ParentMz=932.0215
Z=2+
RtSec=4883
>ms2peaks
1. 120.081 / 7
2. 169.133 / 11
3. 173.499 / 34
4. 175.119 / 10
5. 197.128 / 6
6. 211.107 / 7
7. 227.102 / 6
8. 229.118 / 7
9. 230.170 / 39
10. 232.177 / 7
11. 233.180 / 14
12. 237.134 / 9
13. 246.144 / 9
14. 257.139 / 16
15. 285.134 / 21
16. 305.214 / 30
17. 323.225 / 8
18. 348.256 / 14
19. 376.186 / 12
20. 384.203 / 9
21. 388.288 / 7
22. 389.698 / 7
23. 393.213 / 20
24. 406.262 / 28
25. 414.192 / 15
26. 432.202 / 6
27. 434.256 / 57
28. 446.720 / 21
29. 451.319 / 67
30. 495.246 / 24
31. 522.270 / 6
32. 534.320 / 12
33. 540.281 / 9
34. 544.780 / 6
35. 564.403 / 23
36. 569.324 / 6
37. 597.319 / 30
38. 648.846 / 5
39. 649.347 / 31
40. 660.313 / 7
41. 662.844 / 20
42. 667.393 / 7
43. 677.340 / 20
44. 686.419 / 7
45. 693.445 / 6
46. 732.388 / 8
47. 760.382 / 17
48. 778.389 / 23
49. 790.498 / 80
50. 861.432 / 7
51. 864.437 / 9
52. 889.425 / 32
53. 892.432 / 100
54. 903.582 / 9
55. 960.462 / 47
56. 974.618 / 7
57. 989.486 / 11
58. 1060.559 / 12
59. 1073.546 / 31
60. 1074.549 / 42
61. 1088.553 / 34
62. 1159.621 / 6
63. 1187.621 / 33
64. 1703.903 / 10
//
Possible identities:
#1 [TMTpro]-EYYEALPELK[TMTpro] (99%)
Mods: a TMTpro tag on the N-terminus and a TMTpro tag on K10
Formula: C75[13C]14H137N13[15N]4O25
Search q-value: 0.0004
Protein match: Glycogen phosphorylase, liver form (Pygl, P09811)
Residues whose order the peaks leave open: none
Matched peaks:
305.214,cleaved tag
406.262,a1
434.256,b1
451.319,y1
564.403,y2
569.324,a2
597.319,b2
693.445,y3
732.388,a3
760.382,b3
790.498,y4
861.432,a4
889.425,b4
903.582,y5
960.462,b5
974.618,y6
1073.546,b6

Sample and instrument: Sample source (organism): Rattus norvegicus. The sample: material: whole brain. Proteolytic enzyme: trypsin. The instrument was Orbitrap Fusion, and the fragmentation method was HCD.